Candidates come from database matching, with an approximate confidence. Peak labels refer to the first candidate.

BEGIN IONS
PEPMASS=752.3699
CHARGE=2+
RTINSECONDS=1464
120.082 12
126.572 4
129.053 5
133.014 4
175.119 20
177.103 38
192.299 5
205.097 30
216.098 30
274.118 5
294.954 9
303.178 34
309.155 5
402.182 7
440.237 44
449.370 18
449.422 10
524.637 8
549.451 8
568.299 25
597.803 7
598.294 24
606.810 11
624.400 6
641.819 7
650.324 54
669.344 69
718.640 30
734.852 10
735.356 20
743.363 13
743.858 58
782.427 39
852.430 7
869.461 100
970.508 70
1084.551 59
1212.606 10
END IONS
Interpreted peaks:
175.119: y1 +R
303.178: y2 +Q
440.237: y3 +H
568.299: y4 +Q
669.344: y5 +T
782.427: y6 +L
869.461: y7 +S
970.508: y8 +T
1084.551: y9 +N
1212.606: y10 +Q
606.810: y10++
650.324: y11++ +S
205.097: b2 +GF
852.430: y7-NH3
597.803: y10-H2O++
598.294: y10-NH3++
274.118: b3-H2O
402.182: b4-H2O
177.103: a2
743.363: p-H2O++
743.858: p-NH3++
216.098: internal SQ
120.082: imm(F)
Ranked matches: {"GFSQNTSLTQHQR": "confident, 99%"}
Elemental formula: C62H98N22O22
Calculated monoisotopic mass: 1502.7226 Da
Share of listed intensity explained: 84%
Bond coverage: 11 of 12

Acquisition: Organism: Homo sapiens. For digestion, trypsin was used. The experiment used HCD for fragmentation.